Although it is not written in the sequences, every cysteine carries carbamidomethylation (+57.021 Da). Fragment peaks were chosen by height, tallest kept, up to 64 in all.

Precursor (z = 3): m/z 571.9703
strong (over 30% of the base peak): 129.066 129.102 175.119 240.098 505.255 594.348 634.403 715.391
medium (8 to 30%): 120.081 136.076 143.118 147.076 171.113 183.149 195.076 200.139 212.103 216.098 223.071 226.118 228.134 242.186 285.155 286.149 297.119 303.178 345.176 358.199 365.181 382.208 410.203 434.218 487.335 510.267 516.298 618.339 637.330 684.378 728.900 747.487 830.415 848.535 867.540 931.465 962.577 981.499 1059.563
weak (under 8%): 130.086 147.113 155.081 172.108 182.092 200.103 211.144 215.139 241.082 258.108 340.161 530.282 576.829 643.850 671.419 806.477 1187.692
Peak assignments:
mz,ion
715.391,y6
505.255,y4
175.119,y1
240.098,b2-H2O
931.465,y8
285.155,internal GIN
143.118,internal GI-CO
618.339,y5
297.119,b3-H2O
434.218,y3
981.499,b9-H2O
358.199,y6++
183.149,internal PL-CO
200.139,internal IN-CO
1059.563,y9
345.176,internal KTD
830.415,y7
728.900,y13++
637.330,b6-H2O
410.203,b4-H2O
171.113,internal GI
228.134,internal IN
286.149,y2-NH3
303.178,y2
242.186,internal LK
530.282,y9++
241.082,b2-NH3
211.144,internal PL
258.108,b2
643.850,y11++
Call: EQGINLKTDPLAMQR
Posterior probability: 99%
Modifications: none | Monoisotopic mass: 1712.8880 Da | Matched intensity: 55% | Bond coverage: 11 of 14 | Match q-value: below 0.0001 | Precursor neutral mass: 1712.889 Da | Residues the ladder does not order: E1-Q2, G3-I4, N5-L6
Likely co-fragmented peptide: QAITNPQNTLFAIKR (3+, m/z 572.33): b2 200.103, y4 487.335, y5 634.403, y6 747.487, y7 848.535, y8 962.577, y10 1187.692

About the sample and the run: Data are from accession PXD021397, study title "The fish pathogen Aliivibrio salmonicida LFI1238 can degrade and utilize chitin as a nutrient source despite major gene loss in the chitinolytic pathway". The sample was obtained from Aliivibrio salmonicida LFI1238. The sample: strain: LFI1238; medium: minimal medium with 1% beta-chitin as sole carbon source; time: mid-exponential phase. For digestion, trypsin was used. Instrument used: Q Exactive. Fragmentation used: HCD.